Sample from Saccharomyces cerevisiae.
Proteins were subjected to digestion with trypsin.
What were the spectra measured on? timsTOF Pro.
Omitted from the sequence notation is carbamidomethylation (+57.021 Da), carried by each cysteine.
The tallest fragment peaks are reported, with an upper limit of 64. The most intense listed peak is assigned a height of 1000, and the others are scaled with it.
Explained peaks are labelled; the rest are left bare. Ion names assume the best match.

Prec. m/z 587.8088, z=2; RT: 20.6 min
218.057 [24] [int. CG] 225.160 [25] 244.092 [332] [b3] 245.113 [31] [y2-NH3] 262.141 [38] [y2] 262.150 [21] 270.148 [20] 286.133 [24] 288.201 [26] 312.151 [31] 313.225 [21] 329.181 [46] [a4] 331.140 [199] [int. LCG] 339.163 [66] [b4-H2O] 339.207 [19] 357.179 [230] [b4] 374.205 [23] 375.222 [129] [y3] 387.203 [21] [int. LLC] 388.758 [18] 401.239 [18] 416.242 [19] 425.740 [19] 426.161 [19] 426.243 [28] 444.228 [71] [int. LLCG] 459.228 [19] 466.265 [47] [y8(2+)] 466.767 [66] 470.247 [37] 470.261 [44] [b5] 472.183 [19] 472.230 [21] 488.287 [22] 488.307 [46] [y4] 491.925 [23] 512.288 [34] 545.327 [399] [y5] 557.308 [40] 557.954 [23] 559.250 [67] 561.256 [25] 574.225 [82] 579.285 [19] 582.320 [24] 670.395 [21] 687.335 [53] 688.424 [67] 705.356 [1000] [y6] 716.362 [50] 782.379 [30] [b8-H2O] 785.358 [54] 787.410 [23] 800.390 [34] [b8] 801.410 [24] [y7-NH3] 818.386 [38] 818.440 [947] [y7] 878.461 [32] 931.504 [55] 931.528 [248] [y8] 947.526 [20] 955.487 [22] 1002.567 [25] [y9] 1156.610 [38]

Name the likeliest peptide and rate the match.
{"DGALLCGILDK": 0.99}

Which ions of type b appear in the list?
b3, b4, b5 and b8.

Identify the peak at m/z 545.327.
Ion: y5. m/z: 545.327. Corresponds to the last 5 residues (GILDK), charge 1+.

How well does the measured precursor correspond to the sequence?
m/z (calc) = 587.8105; error = -2.8 ppm.

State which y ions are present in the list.
y2, y3, y4, y5, y6, y7, y8 and y9.